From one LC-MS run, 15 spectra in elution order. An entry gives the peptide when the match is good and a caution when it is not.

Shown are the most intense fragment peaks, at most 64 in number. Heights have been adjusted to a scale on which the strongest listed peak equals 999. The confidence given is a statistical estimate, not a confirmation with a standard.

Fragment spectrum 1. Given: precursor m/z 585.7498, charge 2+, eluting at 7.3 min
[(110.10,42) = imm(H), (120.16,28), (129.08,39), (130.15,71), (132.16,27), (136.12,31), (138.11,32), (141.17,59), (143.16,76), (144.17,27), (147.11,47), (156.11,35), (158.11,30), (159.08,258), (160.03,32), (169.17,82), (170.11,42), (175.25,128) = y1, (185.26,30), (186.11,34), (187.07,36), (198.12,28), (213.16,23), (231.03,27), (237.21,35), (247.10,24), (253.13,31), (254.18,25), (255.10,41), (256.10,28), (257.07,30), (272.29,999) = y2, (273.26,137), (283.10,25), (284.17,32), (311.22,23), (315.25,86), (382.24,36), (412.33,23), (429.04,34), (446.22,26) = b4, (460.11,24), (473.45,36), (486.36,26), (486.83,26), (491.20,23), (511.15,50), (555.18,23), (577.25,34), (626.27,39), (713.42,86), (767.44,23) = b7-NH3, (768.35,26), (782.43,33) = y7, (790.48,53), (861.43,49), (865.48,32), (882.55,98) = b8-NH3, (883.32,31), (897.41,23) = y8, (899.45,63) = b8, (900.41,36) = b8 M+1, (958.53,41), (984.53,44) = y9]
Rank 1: WSDGSNHDPR (0.95)
Modifications: none; Protein match: Procollagen-lysine,2-oxoglutarate 5-dioxygenase 3 isoform X3 (LOC100578909, A0A7M7IH56); Precursor neutral mass: 1169.485 Da; Residues whose order the peaks leave open: S5-D8

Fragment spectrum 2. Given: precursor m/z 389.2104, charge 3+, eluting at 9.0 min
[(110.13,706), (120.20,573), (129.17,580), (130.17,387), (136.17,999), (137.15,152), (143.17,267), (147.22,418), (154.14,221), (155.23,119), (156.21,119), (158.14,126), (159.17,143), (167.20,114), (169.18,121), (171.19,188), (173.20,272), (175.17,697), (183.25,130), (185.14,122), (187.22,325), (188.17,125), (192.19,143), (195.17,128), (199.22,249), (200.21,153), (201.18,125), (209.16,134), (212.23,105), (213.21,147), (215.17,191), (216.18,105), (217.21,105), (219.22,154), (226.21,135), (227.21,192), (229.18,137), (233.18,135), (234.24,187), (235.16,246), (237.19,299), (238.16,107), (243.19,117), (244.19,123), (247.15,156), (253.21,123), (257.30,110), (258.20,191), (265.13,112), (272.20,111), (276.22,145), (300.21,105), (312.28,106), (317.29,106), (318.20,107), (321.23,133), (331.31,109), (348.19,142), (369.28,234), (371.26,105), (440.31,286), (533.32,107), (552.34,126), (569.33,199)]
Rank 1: unknown
Precursor neutral mass: 1164.609 Da

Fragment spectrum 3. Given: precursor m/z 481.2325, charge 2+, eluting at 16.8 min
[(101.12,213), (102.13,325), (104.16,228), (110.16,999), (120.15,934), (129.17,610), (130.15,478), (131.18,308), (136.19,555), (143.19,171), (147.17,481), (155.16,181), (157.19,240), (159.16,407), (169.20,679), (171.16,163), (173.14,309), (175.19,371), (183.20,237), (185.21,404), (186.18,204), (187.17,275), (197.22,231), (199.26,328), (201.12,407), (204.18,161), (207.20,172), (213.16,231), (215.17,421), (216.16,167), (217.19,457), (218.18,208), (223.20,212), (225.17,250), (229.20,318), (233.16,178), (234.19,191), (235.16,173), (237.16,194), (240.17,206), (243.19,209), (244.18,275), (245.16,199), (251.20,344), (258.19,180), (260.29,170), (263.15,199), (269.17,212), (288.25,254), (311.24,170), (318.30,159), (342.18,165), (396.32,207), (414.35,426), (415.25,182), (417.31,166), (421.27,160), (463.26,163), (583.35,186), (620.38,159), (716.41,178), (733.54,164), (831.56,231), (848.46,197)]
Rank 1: unidentified
Precursor neutral mass: 960.450 Da

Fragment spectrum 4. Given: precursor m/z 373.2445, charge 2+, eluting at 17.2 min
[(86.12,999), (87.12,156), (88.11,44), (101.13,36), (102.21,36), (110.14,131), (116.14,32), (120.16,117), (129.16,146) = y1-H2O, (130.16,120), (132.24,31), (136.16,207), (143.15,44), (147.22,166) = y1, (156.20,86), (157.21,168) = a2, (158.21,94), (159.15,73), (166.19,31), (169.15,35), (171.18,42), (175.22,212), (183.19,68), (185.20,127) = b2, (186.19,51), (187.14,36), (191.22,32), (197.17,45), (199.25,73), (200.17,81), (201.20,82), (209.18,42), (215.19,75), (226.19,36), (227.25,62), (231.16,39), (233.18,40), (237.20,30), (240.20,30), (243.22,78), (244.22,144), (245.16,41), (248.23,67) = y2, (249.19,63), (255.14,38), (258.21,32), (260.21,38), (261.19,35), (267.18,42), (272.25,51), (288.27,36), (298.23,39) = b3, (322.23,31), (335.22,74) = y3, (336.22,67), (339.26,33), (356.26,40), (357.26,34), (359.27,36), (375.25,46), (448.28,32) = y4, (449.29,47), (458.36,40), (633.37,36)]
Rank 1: LAILSTK (0.60)
Precursor neutral mass: 744.474 Da

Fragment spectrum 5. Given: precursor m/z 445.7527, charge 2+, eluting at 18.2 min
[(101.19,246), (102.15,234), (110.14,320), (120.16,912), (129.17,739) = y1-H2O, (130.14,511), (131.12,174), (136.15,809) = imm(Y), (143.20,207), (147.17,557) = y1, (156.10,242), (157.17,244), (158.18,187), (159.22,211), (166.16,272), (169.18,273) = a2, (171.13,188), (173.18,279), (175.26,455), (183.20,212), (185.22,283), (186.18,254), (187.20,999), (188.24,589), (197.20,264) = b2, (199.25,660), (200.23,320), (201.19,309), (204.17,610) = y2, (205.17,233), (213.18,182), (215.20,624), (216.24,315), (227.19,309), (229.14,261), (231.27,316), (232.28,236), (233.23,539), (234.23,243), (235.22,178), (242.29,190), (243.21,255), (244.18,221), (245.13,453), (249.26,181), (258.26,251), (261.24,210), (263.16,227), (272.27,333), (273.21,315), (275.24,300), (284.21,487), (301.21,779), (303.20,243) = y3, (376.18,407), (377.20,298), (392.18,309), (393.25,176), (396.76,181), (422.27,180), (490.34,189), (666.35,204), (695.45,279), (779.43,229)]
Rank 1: VPYDLVGK (0.40)
Precursor neutral mass: 889.491 Da

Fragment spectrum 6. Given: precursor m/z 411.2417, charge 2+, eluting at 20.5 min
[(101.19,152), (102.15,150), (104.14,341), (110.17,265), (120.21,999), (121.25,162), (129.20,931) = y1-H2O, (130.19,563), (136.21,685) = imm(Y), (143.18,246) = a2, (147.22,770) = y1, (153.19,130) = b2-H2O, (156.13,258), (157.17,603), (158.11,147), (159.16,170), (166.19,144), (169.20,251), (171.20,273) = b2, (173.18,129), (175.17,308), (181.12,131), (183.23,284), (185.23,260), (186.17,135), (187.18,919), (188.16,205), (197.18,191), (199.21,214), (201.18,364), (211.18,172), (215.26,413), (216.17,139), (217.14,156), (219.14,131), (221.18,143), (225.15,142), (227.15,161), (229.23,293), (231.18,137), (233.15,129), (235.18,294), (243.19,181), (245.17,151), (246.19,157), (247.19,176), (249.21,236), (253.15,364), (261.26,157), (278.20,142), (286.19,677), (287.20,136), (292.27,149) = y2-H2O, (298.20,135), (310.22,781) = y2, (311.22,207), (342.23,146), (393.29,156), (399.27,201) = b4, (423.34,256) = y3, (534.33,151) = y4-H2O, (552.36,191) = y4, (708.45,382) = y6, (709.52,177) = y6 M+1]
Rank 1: LGVELYK (0.95)
Modifications: none; Protein match: Transcription termination factor 3, mitochondrial (LOC410339, A0A7M7R497); Precursor neutral mass: 820.469 Da; Residues whose order the peaks leave open: none

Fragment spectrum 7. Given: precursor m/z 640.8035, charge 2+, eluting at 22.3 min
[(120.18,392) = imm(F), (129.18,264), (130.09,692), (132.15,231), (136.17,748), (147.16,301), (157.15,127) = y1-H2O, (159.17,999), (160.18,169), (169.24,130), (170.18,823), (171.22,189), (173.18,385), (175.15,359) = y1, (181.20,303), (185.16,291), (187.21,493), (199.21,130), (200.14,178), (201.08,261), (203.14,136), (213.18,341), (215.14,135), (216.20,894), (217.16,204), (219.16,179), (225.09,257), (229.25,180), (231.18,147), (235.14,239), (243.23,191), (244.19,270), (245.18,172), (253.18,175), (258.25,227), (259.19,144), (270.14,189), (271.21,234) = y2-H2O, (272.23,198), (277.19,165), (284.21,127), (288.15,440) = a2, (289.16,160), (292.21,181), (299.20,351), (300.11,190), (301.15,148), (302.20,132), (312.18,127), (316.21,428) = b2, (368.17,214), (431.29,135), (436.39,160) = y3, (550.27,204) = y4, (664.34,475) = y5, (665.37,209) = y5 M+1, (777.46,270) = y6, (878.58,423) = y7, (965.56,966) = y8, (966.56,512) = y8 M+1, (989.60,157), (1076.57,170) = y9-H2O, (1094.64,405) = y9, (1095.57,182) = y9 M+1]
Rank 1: WESTLNNFNR (0.99)
Modifications: none; Protein match: Ero1-like protein (551535, A0A7M7R7V2); Precursor neutral mass: 1279.592 Da; Residues whose order the peaks leave open: F8-N9

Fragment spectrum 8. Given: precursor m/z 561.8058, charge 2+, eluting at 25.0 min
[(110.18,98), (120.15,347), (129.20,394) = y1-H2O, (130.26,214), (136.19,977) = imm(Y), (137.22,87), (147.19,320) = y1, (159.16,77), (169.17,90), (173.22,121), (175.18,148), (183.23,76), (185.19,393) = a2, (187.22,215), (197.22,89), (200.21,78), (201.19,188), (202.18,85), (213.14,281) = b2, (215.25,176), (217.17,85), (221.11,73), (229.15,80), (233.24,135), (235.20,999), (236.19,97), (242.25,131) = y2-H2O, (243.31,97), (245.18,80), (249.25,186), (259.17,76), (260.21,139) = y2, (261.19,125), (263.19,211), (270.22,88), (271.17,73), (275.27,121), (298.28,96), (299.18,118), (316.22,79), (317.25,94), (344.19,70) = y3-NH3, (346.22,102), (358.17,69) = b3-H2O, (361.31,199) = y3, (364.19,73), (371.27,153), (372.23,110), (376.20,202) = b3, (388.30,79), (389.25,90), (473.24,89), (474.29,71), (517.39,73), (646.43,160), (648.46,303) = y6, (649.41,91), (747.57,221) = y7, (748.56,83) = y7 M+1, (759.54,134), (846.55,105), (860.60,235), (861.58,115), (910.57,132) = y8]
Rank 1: DPYVSSITIK (0.98)
Modifications: none; Protein match: Lipid scramblase CLPTM1L (726579, A0A7M7G8P2); Precursor neutral mass: 1121.597 Da; Residues whose order the peaks leave open: D1-P2, S5-I7

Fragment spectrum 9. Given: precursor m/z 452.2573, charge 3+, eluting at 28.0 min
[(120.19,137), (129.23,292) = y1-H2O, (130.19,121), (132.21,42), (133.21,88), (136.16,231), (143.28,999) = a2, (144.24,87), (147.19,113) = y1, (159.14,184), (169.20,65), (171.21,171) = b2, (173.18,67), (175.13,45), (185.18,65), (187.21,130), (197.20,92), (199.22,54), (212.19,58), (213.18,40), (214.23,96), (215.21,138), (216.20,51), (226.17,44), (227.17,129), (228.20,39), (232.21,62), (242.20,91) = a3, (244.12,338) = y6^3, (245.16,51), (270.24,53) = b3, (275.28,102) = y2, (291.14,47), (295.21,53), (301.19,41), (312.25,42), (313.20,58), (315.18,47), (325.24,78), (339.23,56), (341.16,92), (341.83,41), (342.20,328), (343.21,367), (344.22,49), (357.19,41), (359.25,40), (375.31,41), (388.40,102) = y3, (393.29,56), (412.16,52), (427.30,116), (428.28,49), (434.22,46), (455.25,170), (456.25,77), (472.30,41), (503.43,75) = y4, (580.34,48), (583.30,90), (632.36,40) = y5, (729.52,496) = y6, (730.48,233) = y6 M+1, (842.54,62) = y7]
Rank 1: GIVDQIPEDLKK (0.99)
Modifications: none; Protein match: Laminin subunit alpha (LOC412663, A0A7M7MR84); Precursor neutral mass: 1353.750 Da; Residues whose order the peaks leave open: G1-I2, D4-Q5

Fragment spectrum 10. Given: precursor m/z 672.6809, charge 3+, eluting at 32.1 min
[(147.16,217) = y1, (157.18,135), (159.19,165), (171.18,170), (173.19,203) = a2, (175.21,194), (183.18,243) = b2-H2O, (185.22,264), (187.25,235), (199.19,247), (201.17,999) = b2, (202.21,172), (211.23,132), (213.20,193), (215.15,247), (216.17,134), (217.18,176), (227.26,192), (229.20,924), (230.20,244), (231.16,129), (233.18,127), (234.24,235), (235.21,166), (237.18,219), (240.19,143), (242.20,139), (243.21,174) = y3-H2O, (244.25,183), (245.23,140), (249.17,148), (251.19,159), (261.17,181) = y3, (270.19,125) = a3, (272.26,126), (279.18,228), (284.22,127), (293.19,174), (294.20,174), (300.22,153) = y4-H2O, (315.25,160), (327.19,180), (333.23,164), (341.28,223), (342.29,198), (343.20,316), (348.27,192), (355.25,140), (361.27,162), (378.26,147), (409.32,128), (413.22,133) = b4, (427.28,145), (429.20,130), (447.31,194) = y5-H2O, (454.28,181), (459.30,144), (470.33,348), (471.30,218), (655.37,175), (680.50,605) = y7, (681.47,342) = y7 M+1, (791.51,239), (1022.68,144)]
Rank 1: VTPDVVFVFGFQTNFGGGK (0.15) / SPGKTSPAGMIGSREGTGIGR (0.10)
The evidence is split between these peptides.
Precursor neutral mass: 2015.021 Da

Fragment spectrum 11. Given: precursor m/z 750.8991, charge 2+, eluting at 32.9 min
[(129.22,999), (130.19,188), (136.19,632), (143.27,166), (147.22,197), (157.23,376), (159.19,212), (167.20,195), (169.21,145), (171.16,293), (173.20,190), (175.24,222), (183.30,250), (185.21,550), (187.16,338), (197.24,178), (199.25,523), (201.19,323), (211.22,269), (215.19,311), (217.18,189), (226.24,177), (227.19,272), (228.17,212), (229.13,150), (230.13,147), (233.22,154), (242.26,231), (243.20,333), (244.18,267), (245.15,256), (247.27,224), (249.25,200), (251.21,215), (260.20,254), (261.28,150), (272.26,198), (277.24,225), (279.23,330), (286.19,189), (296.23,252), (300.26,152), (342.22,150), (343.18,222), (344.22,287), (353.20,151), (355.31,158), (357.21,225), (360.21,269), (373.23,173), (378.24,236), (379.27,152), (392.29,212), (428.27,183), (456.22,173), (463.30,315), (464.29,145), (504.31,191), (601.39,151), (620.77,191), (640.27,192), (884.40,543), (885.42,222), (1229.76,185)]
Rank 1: unassigned
Precursor neutral mass: 1499.784 Da

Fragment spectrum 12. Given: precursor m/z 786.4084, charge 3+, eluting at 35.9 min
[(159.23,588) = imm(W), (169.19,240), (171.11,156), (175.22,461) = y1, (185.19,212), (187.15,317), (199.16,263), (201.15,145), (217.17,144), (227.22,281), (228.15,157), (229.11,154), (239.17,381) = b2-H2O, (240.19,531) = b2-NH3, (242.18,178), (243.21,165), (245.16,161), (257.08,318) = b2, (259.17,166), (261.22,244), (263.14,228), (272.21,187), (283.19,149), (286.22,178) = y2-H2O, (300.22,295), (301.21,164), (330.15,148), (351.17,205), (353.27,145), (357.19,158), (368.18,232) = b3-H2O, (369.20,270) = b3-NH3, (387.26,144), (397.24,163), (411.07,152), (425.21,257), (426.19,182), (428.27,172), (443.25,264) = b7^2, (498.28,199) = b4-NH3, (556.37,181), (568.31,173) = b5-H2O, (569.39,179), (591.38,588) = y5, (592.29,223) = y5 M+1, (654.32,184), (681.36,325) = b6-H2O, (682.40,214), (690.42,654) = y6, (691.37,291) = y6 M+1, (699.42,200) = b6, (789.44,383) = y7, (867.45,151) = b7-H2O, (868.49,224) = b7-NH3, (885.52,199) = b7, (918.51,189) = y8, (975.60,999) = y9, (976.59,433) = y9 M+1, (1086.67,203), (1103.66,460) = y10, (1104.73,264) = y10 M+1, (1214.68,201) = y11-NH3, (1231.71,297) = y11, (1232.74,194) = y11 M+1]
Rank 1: QKEEAIWLQQQGEVVSTVER (0.99)
Modifications: none; Protein match: Transport and Golgi organization protein 1 isoform X1 (LOC412103, A0A7M7L661); Precursor neutral mass: 2356.203 Da; Residues whose order the peaks leave open: Q1-K2, E3-I6, L8-Q9, S16-E19

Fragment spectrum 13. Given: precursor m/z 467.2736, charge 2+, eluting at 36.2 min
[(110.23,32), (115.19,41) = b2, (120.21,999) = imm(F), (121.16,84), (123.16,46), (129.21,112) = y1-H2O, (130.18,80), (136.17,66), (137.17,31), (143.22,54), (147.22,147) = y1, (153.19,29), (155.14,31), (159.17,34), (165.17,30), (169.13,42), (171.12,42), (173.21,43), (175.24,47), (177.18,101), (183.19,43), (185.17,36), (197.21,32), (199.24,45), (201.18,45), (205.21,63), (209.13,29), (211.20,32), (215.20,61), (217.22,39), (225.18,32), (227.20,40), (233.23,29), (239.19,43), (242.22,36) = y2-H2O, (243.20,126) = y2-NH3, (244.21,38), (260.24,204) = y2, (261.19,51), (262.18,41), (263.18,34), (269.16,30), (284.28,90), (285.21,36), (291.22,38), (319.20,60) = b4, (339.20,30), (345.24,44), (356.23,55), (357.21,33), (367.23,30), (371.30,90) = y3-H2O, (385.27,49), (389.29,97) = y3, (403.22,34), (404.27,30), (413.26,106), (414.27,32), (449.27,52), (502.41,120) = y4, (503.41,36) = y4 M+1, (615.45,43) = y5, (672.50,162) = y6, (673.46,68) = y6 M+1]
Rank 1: GGFGIIELK (0.99)
Modifications: none; Protein match: receptor protein-tyrosine kinase (LOC413303, A0A7M7MLE0); Precursor neutral mass: 932.533 Da; Residues whose order the peaks leave open: none

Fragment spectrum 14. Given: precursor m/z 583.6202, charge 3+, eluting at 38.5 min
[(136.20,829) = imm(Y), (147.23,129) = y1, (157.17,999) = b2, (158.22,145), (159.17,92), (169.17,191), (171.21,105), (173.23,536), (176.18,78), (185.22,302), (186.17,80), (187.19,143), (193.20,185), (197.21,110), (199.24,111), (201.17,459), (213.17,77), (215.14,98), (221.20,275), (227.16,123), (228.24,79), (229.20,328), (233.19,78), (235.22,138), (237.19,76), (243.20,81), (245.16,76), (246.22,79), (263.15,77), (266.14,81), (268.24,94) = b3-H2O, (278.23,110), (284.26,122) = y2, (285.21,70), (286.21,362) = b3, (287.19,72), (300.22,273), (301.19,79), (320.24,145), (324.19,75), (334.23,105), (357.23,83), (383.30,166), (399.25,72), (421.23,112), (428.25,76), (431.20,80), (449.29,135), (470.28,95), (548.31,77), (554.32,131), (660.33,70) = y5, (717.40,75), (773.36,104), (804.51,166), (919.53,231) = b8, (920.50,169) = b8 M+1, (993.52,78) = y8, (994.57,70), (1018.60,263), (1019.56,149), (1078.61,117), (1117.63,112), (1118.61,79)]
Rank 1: VGEEDIIYAVDFNHK (0.60)
Precursor neutral mass: 1747.839 Da

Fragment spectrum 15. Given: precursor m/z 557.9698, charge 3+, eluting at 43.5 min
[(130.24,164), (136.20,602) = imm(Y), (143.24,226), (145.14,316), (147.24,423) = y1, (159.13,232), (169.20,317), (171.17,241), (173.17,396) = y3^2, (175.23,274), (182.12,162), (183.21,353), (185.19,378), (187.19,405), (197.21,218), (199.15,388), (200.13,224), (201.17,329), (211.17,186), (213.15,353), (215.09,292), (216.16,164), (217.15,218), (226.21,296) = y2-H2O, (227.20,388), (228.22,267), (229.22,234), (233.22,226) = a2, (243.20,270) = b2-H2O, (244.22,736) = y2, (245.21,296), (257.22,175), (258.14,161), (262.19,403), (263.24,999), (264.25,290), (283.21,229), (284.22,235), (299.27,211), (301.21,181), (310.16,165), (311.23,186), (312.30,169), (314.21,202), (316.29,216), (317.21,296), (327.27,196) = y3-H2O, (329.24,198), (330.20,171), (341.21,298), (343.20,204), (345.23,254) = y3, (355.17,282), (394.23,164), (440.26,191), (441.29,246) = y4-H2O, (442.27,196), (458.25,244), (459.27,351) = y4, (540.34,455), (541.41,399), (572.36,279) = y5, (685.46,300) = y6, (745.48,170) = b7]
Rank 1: YPQELGGLELLNTPK (0.95)
Modifications: none; Protein match: Derlin (727262, A0A7M7G0I5); Precursor neutral mass: 1670.888 Da; Residues whose order the peaks leave open: Y1-G7, L8-E9

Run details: The sample is from Apis mellifera. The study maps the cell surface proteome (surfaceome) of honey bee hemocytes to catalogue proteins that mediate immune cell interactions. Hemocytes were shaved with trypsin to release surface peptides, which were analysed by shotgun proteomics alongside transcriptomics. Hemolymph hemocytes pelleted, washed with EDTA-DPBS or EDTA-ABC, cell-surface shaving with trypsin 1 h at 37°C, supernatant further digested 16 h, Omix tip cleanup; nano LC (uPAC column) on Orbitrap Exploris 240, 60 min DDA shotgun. Experimental condition: material: hemocytes; extract: cell-surface tryptic shaving peptides. The peptides result from digestion with trypsin. Fragmentation by HCD; spectra measured on Orbitrap Exploris 240. Expect fragment mass errors of up to 0.5 m/z.